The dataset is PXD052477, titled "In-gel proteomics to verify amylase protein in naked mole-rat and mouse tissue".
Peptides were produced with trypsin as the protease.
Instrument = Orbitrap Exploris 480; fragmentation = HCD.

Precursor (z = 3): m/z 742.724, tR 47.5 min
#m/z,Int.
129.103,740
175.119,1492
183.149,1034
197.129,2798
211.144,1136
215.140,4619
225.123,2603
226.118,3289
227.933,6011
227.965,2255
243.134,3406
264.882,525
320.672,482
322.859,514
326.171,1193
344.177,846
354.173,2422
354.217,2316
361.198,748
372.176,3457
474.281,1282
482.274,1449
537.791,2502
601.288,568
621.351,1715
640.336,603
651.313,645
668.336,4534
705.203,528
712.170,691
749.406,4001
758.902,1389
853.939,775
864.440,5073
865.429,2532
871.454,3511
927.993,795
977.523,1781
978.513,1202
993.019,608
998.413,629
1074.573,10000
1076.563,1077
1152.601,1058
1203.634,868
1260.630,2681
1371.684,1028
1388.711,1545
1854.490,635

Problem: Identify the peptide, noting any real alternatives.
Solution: ELELPQKQGEPLDQFLWR
Chance of being right: 0.99

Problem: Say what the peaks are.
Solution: 175.119 y1 | 183.149 LP-CO internal | 211.144 LP internal | 215.140 a2 | 225.123 b2-H2O | 226.118 PQ internal | 243.134 b2 | 326.171 PLD internal | 344.177 a3 | 354.173 b3-H2O | 354.217 PQK internal | 361.198 y2 | 372.176 b3 | 474.281 y3 | 482.274 PQKQ internal | 537.791 y8++ | 621.351 y4 | 668.336 PQKQGE internal | 749.406 y5 | 758.902 y12++ | 864.440 y6 | 871.454 y14++ | 927.993 y15++ | 977.523 y7 | 1074.573 y8 | 1152.601 b10 | 1203.634 y9 | 1260.630 y10 | 1371.684 y11-NH3 | 1388.711 y11

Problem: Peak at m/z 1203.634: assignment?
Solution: m/z 1203.634 is y9: the last 9 residues (EPLDQFLWR), charge 1+.

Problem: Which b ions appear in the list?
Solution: b2, b3 and b10.

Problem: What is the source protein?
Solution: Activity-regulated cytoskeleton-associated protein (Arc, Q9WV31, Mus musculus), residues 287 to 304.